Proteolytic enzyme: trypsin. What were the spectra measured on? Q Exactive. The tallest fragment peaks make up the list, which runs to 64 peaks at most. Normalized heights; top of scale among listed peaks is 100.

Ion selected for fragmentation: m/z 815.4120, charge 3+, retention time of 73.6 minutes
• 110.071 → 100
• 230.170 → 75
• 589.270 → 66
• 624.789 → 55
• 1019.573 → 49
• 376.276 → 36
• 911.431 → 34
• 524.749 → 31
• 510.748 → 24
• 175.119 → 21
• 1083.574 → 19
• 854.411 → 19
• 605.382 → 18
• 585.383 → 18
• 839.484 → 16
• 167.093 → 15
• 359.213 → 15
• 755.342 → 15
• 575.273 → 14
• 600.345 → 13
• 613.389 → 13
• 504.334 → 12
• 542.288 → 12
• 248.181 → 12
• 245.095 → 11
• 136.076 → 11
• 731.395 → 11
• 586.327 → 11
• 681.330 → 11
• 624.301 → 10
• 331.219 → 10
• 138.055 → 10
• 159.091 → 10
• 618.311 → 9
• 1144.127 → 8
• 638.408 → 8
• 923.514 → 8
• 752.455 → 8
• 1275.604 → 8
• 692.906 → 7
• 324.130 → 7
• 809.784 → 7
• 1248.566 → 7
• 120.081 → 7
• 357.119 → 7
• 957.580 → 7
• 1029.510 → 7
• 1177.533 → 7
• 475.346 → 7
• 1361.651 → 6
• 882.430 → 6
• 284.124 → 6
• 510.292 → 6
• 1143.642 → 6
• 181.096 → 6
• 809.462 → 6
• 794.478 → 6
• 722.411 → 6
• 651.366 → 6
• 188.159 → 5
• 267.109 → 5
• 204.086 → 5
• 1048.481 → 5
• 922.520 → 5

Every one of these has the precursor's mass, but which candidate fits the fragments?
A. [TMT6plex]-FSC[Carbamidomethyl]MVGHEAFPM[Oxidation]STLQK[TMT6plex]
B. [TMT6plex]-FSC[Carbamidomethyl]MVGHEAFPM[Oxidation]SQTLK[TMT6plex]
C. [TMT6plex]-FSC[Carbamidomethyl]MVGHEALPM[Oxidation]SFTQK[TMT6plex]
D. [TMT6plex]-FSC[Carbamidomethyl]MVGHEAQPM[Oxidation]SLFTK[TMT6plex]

The answer is C. Matched b and y fragment ions: 12 for A, 11 for B, 19 for C and 11 for D.

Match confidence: 0.99
Marked peaks:
376.276	y(1)
504.334	y(2)
605.382	y(3)
752.455	y(4)
839.484	y(5)
1083.574	y(7)
542.288	y(7)^2
624.301	b(3)
755.342	b(4)
854.411	b(5)
911.431	b(6)
1048.481	b(7)
524.749	b(7)^2
1177.533	b(8)
589.270	b(8)^2
1248.566	b(9)
624.789	b(9)^2
1361.651	b(10)
681.330	b(10)^2
922.520	y(6)-64
1019.573	y(7)-64
510.292	y(7)-64^2
245.095	int PM[Oxidation]
267.109	int HE
324.130	int GHE
110.071	immonium H
120.081	immonium F
230.170	cleaved tag